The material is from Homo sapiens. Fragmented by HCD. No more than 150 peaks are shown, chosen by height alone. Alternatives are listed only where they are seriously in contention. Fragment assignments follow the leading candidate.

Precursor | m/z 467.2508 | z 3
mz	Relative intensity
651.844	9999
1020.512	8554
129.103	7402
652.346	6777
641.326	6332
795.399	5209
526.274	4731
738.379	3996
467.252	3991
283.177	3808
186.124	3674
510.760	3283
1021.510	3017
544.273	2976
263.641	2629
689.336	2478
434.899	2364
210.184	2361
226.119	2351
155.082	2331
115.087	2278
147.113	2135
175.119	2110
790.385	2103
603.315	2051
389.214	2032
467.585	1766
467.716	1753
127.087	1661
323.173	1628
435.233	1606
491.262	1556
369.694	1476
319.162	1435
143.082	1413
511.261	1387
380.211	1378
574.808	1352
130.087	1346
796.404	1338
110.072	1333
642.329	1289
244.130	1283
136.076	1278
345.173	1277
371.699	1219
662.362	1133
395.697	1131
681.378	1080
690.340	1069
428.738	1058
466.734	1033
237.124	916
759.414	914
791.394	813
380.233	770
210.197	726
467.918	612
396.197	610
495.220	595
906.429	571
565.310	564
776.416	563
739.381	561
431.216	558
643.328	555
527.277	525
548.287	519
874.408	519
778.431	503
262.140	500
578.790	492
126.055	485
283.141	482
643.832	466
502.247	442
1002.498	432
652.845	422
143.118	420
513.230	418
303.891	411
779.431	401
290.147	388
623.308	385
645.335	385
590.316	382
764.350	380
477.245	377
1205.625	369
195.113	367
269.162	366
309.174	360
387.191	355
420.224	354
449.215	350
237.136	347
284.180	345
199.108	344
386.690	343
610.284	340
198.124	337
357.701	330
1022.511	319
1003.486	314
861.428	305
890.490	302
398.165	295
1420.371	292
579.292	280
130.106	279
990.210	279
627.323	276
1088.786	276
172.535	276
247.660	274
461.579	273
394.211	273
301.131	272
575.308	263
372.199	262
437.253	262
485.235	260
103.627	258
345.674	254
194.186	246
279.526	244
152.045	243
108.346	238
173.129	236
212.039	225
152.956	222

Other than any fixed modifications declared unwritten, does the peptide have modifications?
The answer is no.

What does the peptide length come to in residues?
Number of residues: 14.

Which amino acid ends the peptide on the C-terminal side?
Lysine, symbol K.

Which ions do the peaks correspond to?
147.11 = y1 | 262.14 = y2 | 319.16 = y3 | 544.27 = y5 | 641.33 = y6 | 738.38 = y7 | 369.69 = y7++ | 795.40 = y8 | 1020.51 = y10 | 510.76 = y10++ | 574.81 = y11++ | 1205.63 = y12 | 603.32 = y12++ | 651.84 = y13++ | 434.90 = y13+++ | 195.11 = b2 | 380.23 = b4 | 662.36 = b7 | 759.41 = b8 | 380.21 = b8++ | 428.74 = b9++ | 627.32 = b13++ | 129.10 = y1-H2O | 130.09 = y1-NH3 | 244.13 = y2-H2O | 906.43 = y9-NH3 | 1002.50 = y10-H2O | 1003.49 = y10-NH3 | 502.25 = y10-NH3++ | 645.34 = b7-NH3 | 323.17 = b7-NH3++ | 371.70 = b8-NH3++ | 420.22 = b9-NH3++ | 461.58 = p-NH3+++ | 467.25 = p+++ | 127.09 = PG-CO internal | 155.08 = PG internal | 186.12 = GK internal | 198.12 = PQ-CO internal | 226.12 = PQ internal | 283.14 = PQG internal | 283.18 = PGK internal | 398.17 = PQGD internal | 477.25 = PQGPP internal | 495.22 = PPQGD internal | 565.31 = PGKPQG internal | 130.11 = y1-H2O isotope | 284.18 = PGK internal isotope | 372.20 = b8-NH3++ isotope | 435.23 = y13+++ isotope | 467.59 = p+++ isotope | 467.92 = p+++ 2nd isotope | 511.26 = y10++ isotope | 575.31 = y11++ isotope | 642.33 = y6 isotope | 643.33 = y6 2nd isotope | 652.35 = y13++ isotope | 652.85 = y13++ 2nd isotope | 739.38 = y7 isotope | 796.40 = y8 isotope | 1021.51 = y10 isotope | 1022.51 = y10 2nd isotope

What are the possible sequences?
1. PPGKPQGPPPQGDK (99%)
Probable second peptide in the scan: AATYHVDR, 2+, precursor 466.73. Ions: 143.08 = b2 | 175.12 = y1 | 290.15 = y2 | 389.21 = y3 | 526.27 = y4 | 689.34 = y5 | 790.39 = y6 | 861.43 = y7